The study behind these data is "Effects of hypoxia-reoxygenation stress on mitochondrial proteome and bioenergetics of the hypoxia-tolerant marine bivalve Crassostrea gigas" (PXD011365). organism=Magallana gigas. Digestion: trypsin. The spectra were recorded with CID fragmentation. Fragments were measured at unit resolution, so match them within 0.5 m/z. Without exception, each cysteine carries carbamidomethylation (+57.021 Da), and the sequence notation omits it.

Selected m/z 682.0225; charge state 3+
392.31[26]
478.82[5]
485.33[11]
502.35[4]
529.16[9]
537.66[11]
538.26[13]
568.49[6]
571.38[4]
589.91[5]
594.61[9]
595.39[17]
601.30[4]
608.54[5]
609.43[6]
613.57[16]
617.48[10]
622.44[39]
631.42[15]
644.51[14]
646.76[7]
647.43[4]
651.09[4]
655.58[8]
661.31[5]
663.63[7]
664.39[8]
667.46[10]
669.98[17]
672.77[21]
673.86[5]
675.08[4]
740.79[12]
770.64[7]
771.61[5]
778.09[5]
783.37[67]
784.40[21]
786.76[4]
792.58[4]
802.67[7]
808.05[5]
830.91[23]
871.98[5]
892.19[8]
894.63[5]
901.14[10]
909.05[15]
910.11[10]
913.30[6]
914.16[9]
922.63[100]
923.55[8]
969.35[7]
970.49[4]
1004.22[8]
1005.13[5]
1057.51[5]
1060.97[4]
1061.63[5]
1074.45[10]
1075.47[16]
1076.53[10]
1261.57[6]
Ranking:
* TVTQFHFLTWPDLDVPK | probable, 90%
Molecular formula: C98H142N22O26
Theoretical neutral mass: 2043.0466 Da
Precursor mass error: -0.4 ppm
Bond coverage: 7 of 16
Neutral mass: 2043.046 Da
Marked peaks: 392.31: y(7)++, 485.33: y(8)++, 538.26: b(9)++, 571.38: y(5), 622.44: b(10)-H2O++, 631.42: b(10)++, 783.37: y(7), 784.40: y(7) isotope, 808.05: y(13)++, 871.98: y(14)++, 901.14: b(15)++, 922.63: y(15)++, 1057.51: b(9)-H2O, 1075.47: b(9), 1076.53: b(9) isotope, 1261.57: b(10)